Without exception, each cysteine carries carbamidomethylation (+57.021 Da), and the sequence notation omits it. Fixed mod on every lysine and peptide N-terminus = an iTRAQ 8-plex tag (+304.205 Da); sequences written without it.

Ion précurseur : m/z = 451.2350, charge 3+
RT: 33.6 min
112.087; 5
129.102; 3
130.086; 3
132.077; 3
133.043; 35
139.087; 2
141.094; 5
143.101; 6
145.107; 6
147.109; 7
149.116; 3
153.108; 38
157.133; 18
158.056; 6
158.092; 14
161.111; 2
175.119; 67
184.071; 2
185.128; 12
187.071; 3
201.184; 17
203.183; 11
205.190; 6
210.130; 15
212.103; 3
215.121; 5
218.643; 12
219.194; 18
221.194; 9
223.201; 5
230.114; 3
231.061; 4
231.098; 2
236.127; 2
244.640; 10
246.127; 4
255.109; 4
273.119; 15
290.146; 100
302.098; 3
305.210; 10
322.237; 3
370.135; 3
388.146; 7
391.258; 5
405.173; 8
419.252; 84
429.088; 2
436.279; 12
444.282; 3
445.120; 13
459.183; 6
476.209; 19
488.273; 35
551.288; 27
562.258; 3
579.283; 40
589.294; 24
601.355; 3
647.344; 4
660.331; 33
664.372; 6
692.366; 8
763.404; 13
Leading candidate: NCLALADDR, 0.99
Mods: only the fixed ones
Elemental formula: C48[13C]7H94N17[15N]O19S
Monoisotopic mass: 1350.6869 Da
Mass error: -2.7 ppm
Intensity explained: 66%
Bond coverage: 8 of 8
Protein match: Core histone macro-H2A.1 (Macroh2a1, Q02874)
Location: 292-300
Neutral mass: 1350.683 Da
Order taken from the database: none
Peak identities: 175.12 (y1 +R); 290.15 (y2 +D); 405.17 (y3 +D); 476.21 (y4 +A); 589.29 (y5 +L); 660.33 (y6 +A); 419.25 (b1 +N); 579.28 (b2 +C); 692.37 (b3 +L); 763.40 (b4 +A); 158.09 (y1-NH3); 273.12 (y2-NH3); 388.15 (y3-NH3); 459.18 (y4-NH3); 562.26 (b2-NH3); 391.26 (a1); 551.29 (a2); 664.37 (a3); 157.13 (LA-CO internal); 185.13 (LA internal); 187.07 (AD internal); 231.06 (DD internal); 302.10 (ADD internal); 112.09 (imm(R-NH3)); 133.04 (imm(C(cam))); 305.21 (tag ion)

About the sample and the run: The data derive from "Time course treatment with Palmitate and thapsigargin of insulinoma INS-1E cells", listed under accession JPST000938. Material from Rattus rattus was analysed. The sample: material: INS-1E insulinoma cells; strain: INS-1E. The enzyme used for digestion was trypsin. Instrument: LTQ Orbitrap Velos; fragmentation: HCD.